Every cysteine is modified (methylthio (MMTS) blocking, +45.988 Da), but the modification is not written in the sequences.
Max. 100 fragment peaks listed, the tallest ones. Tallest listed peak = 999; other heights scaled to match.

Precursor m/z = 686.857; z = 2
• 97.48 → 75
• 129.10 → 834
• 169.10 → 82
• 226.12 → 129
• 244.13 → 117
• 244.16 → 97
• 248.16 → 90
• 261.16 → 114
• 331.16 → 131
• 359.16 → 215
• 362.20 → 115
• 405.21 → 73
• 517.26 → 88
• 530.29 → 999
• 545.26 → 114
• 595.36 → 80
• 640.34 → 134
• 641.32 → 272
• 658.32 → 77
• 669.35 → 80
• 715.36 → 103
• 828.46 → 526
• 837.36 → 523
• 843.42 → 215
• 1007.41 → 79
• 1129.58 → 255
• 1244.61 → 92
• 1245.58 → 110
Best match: KDDSVAVQPANTK [99%]
Modified residues: none | Protein match: Protein PBP4 (PBP4, Q07362) | Protein positions: 65-77 | Species: Saccharomyces cerevisiae | Order not fixed by the main ion series: S4-V5, A6-V7, P9-A10, T12-K13
Fragment matches: 530.29 y5, 129.10 y1-H2O, 828.46 y8, 641.32 y6-NH3, 1129.58 y11, 843.42 b8, 359.16 b3, 640.34 y6-H2O, 331.16 a3, 226.12 b2-H2O, 244.13 b2, 362.20 y3, 545.26 b5, 715.36 b7, 1244.61 y12, 248.16 y2, 517.26 a5, 169.10 int. PA

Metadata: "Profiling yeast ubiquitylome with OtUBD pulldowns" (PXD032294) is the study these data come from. In terms of species, the sample is from Saccharomyces cerevisiae. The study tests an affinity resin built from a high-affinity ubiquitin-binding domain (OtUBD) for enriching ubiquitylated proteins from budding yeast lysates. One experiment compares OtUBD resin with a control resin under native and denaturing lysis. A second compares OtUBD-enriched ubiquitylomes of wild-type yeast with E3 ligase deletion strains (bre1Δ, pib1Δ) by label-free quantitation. Sample conditions: material: whole cell lysate, affinity pulldown eluate; medium: YPD; time: mid-exponential phase. Proteins were proteolysed with trypsin. Spectra from Q Exactive.